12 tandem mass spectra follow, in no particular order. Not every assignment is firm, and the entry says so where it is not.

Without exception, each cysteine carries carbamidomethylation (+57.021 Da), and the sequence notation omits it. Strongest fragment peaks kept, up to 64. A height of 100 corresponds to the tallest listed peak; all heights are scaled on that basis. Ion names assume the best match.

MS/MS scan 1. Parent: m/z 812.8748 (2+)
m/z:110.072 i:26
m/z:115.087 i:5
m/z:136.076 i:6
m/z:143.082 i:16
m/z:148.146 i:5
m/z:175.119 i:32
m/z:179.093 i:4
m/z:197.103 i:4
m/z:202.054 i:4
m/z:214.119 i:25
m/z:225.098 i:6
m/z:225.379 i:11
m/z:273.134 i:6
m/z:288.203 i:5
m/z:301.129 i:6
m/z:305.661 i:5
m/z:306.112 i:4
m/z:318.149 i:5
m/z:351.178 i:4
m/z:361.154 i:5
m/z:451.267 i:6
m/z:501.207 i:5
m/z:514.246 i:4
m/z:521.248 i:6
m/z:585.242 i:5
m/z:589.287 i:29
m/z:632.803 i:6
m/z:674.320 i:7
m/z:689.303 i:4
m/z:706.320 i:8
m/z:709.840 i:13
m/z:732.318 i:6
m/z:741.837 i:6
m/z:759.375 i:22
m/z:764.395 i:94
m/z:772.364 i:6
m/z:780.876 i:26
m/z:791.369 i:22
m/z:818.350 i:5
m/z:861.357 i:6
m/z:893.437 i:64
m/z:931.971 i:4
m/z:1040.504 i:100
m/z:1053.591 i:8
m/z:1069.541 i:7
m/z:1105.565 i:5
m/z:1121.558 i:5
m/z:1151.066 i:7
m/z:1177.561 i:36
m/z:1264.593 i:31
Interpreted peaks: y8 1040.504, y6 764.395, y7 893.437, y9 1177.561, y1 175.119, y10 1264.593, y9²⁺ 589.287, precursor-CH4SO²⁺ 780.876, immonium H 110.072, b2 214.119, b1 143.082, y12-CH4SO²⁺ 709.840, y11²⁺ 706.320, y11-CH4SO²⁺ 674.320, b5-CH4SO 521.248, y3 451.267, y12²⁺ 741.837, b6 732.318, b7 861.357, y10²⁺ 632.803, immonium Y 136.076, int. SH 225.098, b5 585.242, int. SHFE 501.207, b3 361.154, y2 288.203, a1 115.087, int. AM[Oxidation]S 306.112, int. SH-CO 197.103
Peptide: [Carbamyl]-VAM[Oxidation]SHFEPSEYIR (prob. 85%); or something else (prob. 15%)

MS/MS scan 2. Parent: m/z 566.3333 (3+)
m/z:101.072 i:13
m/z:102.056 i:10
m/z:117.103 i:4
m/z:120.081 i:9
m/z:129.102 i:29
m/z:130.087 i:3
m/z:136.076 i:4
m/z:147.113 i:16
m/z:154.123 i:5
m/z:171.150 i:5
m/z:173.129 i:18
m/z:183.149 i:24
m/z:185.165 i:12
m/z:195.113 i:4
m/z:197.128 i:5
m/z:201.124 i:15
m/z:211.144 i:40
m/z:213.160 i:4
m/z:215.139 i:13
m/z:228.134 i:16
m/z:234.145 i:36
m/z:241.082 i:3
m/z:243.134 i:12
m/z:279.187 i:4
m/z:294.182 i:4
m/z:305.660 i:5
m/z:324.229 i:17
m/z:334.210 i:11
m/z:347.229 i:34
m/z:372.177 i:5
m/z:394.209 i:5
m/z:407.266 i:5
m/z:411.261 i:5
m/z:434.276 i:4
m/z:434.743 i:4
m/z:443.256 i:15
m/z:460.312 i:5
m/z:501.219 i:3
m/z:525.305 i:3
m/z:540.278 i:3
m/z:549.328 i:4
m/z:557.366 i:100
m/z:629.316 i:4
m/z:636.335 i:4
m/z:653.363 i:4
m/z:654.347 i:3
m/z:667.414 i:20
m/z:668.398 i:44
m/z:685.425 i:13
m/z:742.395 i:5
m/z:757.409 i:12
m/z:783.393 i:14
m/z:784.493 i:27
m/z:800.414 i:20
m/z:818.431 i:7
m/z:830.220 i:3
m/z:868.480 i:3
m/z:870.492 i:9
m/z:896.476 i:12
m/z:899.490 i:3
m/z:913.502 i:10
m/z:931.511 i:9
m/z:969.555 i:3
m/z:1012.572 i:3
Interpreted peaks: y5 557.366, y6-NH3 668.398, int. PI 211.144, y2 234.145, y3 347.229, y1-H2O 129.102, y7 784.493, int. PI-CO 183.149, y6-H2O 667.414, b6 800.414, int. IS-CO 173.129, int. PII 324.229, int. VQ 228.134, y1 147.113, int. IS 201.124, b6-NH3 783.393, int. EL-CO 215.139, immonium Q 101.072, y6 685.425, b7-NH3 896.476, int. IV-CO 185.165, int. EL 243.134, y6-H2O²⁺ 334.210, b7 913.502, immonium E 102.056, int. ELE 372.177, int. PIIS 411.261, y4 460.312, y5²⁺ 279.187, int. IV 213.160, b5-H2O 653.363, b8 1012.572, b5-NH3 654.347, int. ELEE 501.219, b4-NH3 525.305, y1-NH3 130.087
Peptide: [Carbamyl]-KKELEEIVQPIISK (prob. 80%); or KK[Carbamyl]ELEEIVQPIISK (prob. 5%)
Positional isomers that this scan does not fully resolve.

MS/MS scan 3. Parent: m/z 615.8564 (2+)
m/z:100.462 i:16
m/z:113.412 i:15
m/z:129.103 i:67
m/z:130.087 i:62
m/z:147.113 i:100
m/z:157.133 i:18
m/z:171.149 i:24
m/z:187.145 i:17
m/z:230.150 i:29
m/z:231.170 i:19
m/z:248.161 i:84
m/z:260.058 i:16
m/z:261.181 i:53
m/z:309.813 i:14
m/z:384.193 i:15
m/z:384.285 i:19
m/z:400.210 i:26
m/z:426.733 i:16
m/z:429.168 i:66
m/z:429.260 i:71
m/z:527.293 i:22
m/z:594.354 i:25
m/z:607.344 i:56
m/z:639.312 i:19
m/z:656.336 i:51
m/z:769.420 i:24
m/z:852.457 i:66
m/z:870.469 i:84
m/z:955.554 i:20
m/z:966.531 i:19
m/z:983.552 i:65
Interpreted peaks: y1 147.113, y2 248.161, b7 870.469, y1-H2O 129.103, b7-H2O 852.457, b8 983.552, y1-NH3 130.087, precursor-NH3²⁺ 607.344, b5 656.336, y2-H2O 230.150, b6 769.420, b4 527.293, a8 955.554, b8-NH3 966.531, b5-NH3 639.312, b7-H2O²⁺ 426.733
Peptide: [Carbamyl]-RVLDELTLTK (prob. 80%); or something else (prob. 20%)

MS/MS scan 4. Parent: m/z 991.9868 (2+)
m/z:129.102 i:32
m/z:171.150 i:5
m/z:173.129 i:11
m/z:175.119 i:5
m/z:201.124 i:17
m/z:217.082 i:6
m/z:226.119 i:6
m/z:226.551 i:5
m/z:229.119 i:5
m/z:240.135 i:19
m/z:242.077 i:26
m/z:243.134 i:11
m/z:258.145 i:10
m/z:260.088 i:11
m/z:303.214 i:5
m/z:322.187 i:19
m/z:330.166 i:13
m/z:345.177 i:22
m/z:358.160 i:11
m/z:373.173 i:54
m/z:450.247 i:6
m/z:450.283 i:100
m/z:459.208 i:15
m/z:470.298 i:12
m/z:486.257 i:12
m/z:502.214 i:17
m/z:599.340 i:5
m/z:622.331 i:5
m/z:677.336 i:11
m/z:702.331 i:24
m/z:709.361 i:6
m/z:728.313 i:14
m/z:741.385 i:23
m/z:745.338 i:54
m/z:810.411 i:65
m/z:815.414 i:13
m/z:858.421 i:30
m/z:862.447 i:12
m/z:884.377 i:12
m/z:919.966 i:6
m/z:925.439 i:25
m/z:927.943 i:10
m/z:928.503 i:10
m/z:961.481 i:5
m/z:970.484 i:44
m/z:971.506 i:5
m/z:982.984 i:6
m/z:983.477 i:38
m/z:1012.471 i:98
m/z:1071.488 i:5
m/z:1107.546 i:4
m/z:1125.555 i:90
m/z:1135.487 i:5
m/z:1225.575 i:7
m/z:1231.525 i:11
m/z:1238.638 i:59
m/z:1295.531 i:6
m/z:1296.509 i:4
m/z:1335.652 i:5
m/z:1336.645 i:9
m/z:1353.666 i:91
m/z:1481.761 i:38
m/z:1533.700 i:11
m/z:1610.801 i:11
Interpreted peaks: y3 450.283, y9 1012.471, y12 1353.666, y10 1125.555, y7 810.411, y11 1238.638, b3 373.173, b6 745.338, y13 1481.761, precursor-NH3²⁺ 983.477, y1-H2O 129.102, b7 858.421, b2-H2O 242.077, y8 925.439, y13²⁺ 741.385, a3 345.177, int. EK-H2O 240.135, int. IS 201.124, b4 502.214, b6-NH3 728.313, y15²⁺ 862.447, b8²⁺ 486.257, int. KDII 470.298, int. IS-CO 173.129, b14 1533.700, int. DLE 358.160, y14 1610.801, y12²⁺ 677.336, b2 260.088, int. LE 243.134, int. EK 258.145, y12-NH3 1336.645, precursor-H2O²⁺ 982.984, y6 709.361, y16²⁺ 919.966, int. DT 217.082, y2 303.214, int. DL 229.119, b8 971.506, y5 622.331, y12-H2O 1335.652, y10-H2O 1107.546
Peptide: [Carbamyl]-TDLEKDIISDTSGDFRK (prob. 90%)

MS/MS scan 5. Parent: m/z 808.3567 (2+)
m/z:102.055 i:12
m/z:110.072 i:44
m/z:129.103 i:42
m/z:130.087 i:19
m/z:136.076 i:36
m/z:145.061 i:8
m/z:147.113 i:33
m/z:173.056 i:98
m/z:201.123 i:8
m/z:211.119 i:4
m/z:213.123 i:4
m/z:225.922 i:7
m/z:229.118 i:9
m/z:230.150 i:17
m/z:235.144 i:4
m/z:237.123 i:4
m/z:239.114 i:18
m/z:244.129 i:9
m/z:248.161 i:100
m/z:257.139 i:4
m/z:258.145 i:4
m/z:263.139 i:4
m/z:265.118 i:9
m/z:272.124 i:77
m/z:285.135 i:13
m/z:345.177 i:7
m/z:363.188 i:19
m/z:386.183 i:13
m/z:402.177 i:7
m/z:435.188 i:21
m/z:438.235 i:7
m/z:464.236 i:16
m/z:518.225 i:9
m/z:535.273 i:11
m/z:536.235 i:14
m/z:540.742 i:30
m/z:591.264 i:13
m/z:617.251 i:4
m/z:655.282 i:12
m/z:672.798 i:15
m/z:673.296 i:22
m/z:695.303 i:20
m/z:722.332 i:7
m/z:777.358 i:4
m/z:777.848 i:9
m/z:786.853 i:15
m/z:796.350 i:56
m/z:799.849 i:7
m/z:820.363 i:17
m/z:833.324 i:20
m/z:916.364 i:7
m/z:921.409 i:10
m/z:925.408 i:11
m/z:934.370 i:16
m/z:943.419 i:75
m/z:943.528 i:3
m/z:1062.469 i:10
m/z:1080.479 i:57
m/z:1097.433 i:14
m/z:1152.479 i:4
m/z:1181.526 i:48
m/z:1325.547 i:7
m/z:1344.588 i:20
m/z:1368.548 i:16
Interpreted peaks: y2 248.161, b1 173.056, b2 272.124, y8 943.419, y9 1080.479, y7 796.350, y10 1181.526, immonium H 110.072, y1-H2O 129.103, immonium Y 136.076, y1 147.113, y9²⁺ 540.742, b5 673.296, b3 435.188, y6 695.303, y11 1344.588, y3 363.188, y1-NH3 130.087, int. TH 239.114, y2-H2O 230.150, b6 820.363, b11 1368.548, y4 464.236, y11²⁺ 672.798, b4 536.235, y10²⁺ 591.264, int. HF 285.135, int. THF 386.183, b5-H2O 655.282, immonium E 102.055, y5 535.273, y8-H2O 925.408, y9-H2O 1062.469, b7 921.409, a2 244.129, int. YT 265.118, b4-H2O 518.225, a1 145.061, precursor-NH3²⁺ 799.849, int. YTH 402.177, y12²⁺ 722.332, y3-H2O 345.177, b9 1152.479, int. HF-CO 257.139, int. YT-CO 237.123, int. TH-CO 211.119, int. VY-CO 235.144, int. VY 263.139
Peptide: [Carbamyl]-EVYTHFTCATDTK (prob. 90%)

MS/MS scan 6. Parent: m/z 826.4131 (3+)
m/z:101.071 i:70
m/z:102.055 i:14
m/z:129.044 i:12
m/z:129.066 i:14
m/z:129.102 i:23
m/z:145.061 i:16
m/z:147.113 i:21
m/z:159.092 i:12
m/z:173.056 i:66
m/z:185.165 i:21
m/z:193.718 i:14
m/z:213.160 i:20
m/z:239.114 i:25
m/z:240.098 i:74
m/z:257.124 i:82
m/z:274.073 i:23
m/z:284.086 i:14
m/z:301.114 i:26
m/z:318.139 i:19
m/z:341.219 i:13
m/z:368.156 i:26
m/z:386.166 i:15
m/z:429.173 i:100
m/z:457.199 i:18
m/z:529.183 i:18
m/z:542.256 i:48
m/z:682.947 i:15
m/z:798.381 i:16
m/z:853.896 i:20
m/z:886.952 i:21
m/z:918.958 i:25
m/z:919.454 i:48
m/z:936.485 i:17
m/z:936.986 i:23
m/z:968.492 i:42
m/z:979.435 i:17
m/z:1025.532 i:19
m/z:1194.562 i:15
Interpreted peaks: b3 429.173, immonium Q 101.071, b1 173.056, b4 542.256, y17²⁺ 13C 919.454, y18²⁺ 968.492, b2 301.114, y17²⁺ 918.958, y1-H2O 129.102, y18-CH4SO²⁺ 13C 936.986, y17-CH4SO²⁺ 886.952, y1 147.113, y16-NH3²⁺ 853.896, y8 979.435, y18-CH4SO²⁺ 936.485, a1 145.061, y15²⁺ 798.381, y10 1194.562, b2-NH3 284.086, immonium E 102.055, int. QIV 341.219
Peptide: [Carbamyl]-EQQIVIQSSGGLSKDDIENM[Oxidation]VK (prob. 40%); or something else (prob. 60%)

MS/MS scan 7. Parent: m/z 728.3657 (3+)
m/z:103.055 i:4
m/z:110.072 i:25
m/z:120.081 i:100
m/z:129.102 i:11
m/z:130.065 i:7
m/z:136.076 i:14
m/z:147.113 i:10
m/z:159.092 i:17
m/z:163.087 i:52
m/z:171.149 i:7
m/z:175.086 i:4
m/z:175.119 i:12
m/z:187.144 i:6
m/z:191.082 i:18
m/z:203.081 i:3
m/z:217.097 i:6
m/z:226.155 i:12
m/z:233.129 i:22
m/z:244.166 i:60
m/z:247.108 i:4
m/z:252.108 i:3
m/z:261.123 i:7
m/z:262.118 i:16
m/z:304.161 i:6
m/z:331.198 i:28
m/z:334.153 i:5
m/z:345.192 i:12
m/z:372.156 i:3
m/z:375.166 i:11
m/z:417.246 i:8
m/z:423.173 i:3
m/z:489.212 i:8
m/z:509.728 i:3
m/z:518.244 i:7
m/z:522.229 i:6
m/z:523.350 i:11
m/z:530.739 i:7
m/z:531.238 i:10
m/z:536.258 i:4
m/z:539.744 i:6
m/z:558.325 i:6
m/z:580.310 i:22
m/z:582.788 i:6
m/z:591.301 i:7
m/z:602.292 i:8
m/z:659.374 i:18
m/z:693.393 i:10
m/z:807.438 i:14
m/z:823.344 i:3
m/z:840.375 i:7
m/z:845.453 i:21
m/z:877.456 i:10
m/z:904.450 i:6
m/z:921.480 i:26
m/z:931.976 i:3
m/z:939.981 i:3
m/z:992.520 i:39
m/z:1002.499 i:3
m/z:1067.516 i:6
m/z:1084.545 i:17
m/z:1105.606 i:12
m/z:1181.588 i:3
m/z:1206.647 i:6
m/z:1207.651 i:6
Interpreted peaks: immonium F 120.081, y2 244.166, a1 163.087, y8 992.520, y3 331.198, immonium H 110.072, y7 845.453, b1 191.082, y6 659.374, immonium W 159.092, y9 1105.606, y2-H2O 226.155, y1-H2O 129.102, y1 147.113, b10-H2O²⁺ 530.739, b8 840.375, y10 13C 1207.651, b10²⁺ 539.744, y5 558.325, y10 1206.647, a3 334.153, y17²⁺ 939.981, b8-NH3 823.344, int. NH 252.108
Peptide: [Carbamyl]-FNGGGHINHTIFWTNLSPK (prob. 70%); or something else (prob. 30%)

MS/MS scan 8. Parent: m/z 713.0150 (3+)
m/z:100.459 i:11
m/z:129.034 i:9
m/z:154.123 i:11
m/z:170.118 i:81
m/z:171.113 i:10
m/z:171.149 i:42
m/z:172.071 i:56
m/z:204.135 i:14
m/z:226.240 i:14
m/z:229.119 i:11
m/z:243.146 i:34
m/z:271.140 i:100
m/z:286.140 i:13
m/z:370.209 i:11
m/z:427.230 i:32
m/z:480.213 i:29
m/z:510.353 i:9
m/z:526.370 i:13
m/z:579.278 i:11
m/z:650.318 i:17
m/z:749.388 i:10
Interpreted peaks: b3 271.140, b2 172.071, a3 243.146, b5 427.230, y4 480.213, y6 650.318, y2 204.135, int. GID 286.140, int. ID 229.119, b4 370.209, y5 579.278, y7 749.388, int. AV 171.113
Peptide: [Carbamyl]-GAVVGIDLGTTNSCVAVM[Oxidation]EGK (prob. 40%); or something else (prob. 60%)

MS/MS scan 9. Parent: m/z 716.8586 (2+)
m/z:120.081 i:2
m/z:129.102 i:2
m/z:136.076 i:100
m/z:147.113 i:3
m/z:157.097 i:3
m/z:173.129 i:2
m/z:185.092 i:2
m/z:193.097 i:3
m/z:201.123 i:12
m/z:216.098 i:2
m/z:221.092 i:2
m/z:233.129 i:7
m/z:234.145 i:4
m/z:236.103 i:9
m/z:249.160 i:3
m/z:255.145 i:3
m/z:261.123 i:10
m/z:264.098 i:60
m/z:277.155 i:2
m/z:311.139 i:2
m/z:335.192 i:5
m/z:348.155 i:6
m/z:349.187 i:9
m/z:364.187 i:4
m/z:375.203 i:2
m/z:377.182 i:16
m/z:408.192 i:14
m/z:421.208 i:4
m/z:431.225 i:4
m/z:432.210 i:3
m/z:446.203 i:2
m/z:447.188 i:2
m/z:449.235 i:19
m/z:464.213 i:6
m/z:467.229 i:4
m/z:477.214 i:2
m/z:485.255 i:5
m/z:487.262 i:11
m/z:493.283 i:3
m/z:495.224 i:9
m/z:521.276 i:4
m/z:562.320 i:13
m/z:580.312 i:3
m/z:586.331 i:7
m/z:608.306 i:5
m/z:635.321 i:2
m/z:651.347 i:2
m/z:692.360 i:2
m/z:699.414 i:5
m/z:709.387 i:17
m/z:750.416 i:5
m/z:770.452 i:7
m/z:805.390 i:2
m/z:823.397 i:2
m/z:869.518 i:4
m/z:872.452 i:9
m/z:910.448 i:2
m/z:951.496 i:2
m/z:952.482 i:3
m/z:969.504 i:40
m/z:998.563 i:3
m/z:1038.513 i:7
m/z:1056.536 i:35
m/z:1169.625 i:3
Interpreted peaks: immonium Y 136.076, b2 264.098, y8 969.504, y9 1056.536, y4 449.235, y6 709.387, b3 377.182, int. PYF 408.192, y5 562.320, int. IS 201.123, int. PY 261.123, int. SPYF 495.224, a3 349.187, y7 872.452, a2 236.103, int. PY-CO 233.129, int. SPY 348.155, b4 464.213, y3 335.192, y8²⁺ 485.255, y2 234.145, int. PYFI 521.276, int. YIS 364.187, y4-H2O 431.225, y8-NH3 952.482, int. YI-CO 249.160, y4-NH3 432.210, int. SP-CO 157.097, y10 1169.625, y1 147.113, y1-H2O 129.102, int. PYFIN 635.321, int. SP 185.092, y6-NH3 692.360, int. NT 216.098, b4-H2O 446.203, y8-H2O 951.496, immonium F 120.081, int. FIN 375.203, int. IS-CO 173.129, int. YI 277.155, int. YF 311.139
Peptide: [Carbamyl]-GYISPYFINTSK (prob. 85%); or something else (prob. 15%)

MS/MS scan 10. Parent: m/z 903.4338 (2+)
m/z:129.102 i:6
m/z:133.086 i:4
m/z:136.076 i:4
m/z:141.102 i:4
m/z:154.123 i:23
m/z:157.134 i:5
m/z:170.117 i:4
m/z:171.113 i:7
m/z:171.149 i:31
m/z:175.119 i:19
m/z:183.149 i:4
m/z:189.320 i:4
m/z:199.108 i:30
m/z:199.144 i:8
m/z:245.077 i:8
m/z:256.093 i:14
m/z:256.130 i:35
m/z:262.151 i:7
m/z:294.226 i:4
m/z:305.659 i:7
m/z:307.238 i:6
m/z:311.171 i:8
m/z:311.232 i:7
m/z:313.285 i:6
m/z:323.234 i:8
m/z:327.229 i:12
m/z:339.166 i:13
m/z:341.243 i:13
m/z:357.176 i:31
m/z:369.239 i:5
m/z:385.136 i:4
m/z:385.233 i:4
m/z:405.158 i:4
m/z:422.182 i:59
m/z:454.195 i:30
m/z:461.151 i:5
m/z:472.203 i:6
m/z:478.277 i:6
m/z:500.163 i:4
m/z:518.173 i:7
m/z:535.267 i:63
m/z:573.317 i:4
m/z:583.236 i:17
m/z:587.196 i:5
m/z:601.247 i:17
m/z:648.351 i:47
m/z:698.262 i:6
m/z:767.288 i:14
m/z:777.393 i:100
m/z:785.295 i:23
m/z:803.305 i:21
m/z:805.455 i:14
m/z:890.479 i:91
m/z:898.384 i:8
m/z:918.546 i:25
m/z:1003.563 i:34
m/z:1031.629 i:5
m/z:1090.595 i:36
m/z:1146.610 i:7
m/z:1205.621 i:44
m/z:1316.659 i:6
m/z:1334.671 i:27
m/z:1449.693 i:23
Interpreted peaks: y6 777.393, y7 890.479, y4 535.267, y3 422.182, y5 648.351, y10 1205.621, y9 1090.595, b3 256.130, y8 1003.563, b4 357.176, b2 199.108, b5-H2O 454.195, y11 1334.671, y12 1449.693, b8-H2O 785.295, b8 803.305, y1 175.119, b6-H2O 583.236, b6 601.247, b4-H2O 339.166, b9-H2O 898.384, int. DE 245.077, y2 262.151, a2 171.113, b5 472.203, b7-H2O 698.262, y11-H2O 1316.659, int. TDED 461.151, y3-NH3 405.158
Peptide: [Formyl]-GLGTDEDSLIEIICSR (prob. 85%); or something else (prob. 15%)

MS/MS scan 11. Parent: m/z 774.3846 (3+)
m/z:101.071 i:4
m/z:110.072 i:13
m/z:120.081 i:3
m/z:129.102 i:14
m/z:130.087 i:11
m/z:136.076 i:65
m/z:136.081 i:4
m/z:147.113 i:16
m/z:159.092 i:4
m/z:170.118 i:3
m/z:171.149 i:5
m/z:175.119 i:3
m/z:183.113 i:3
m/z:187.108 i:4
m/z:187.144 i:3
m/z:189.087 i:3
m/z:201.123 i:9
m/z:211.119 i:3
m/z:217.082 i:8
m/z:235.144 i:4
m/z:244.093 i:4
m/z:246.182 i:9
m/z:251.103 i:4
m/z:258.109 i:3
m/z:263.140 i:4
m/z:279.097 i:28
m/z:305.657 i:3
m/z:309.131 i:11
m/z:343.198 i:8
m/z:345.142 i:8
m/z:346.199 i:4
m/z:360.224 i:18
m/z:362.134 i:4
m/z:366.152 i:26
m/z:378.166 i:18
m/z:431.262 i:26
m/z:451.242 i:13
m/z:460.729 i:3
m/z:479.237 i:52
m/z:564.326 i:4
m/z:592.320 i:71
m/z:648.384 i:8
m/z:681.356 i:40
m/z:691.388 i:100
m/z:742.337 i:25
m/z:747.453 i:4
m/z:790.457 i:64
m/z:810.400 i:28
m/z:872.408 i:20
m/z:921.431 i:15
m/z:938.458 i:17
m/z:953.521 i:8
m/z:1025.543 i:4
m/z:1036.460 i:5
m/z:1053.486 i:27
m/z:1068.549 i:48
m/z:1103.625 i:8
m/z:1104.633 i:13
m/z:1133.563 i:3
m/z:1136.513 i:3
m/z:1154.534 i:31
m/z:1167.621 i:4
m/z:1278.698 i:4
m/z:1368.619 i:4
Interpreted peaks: b7 691.388, b6 592.320, immonium Y 136.076, b8 790.457, b5 479.237, b10 1068.549, y6 681.356, y10 1154.534, y7 810.400, int. YD 279.097, y9 1053.486, b4 366.152, y4 431.262, int. VYD 378.166, y3 360.224, y8 938.458, y1 147.113, y8-NH3 921.431, y1-H2O 129.102, immonium H 110.072, a5 451.242, y1-NH3 130.087, b3 309.131, int. VT 201.123, y2 246.182, b9 953.521, y3-NH3 343.198, int. TD 217.082, int. TDQ 345.142, y9-NH3 1036.460, int. VY-CO 235.144, int. VY 263.140, b7²⁺ 346.199, y12 1368.619, immonium Q 101.071, int. DQ 244.093, int. SY 251.103, a6 564.326, b11 1167.621, y10-H2O 1136.513, int. TD-CO 189.087, y8-H2O²⁺ 460.729, int. VT-H2O 183.113, int. QE 258.109
Peptide: [Carbamyl]-GAHGIIVVYDVTDQESYANVK (prob. 85%); or something else (prob. 15%)

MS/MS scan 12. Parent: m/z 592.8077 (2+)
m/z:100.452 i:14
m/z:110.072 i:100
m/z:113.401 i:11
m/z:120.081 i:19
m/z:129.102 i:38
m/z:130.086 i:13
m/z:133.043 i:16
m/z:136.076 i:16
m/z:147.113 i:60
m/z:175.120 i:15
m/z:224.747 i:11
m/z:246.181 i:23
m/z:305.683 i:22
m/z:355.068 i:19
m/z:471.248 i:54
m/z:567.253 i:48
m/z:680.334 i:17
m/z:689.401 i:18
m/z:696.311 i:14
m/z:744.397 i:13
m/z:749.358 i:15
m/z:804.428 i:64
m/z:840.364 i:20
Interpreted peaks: immonium H 110.072, y7 804.428, y1 147.113, y8²⁺ 471.248, b5 567.253, y1-H2O 129.102, y2 246.181, b7 840.364, y6 689.401, b6 680.334, immonium C(cam) 133.043, y1-NH3 130.086
Peptide: [Carbamyl]-SLHDALCVVK (prob. 90%)

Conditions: Sample source (organism): Mus musculus. A biotinylated, photoreactive chemoproteomics probe mimicking the osteogenic oxysterol 20(S)-hydroxycholesterol was used to map its protein interactors in membranes of living mouse fibroblasts. Probe pulldowns with competition by 20(S)-hydroxycholesterol and related sterols were quantified by TMT multiplexing or label-free analysis. Biotinylated probe pulldowns from NIH3T3 cell lysates; on-bead reduction, alkylation and trypsin digestion; C18 stage-tip desalting; TMT6/TMT10 labelling or label-free; Orbitrap Eclipse with real-time search and Q Exactive HF. Recorded for this sample: strain: NIH3T3; material: cell lysate; extract: biotinylated 20(S)-hydroxycholesterol probe pulldown. Proteins were subjected to digestion with trypsin. Peptide fragmentation: HCD.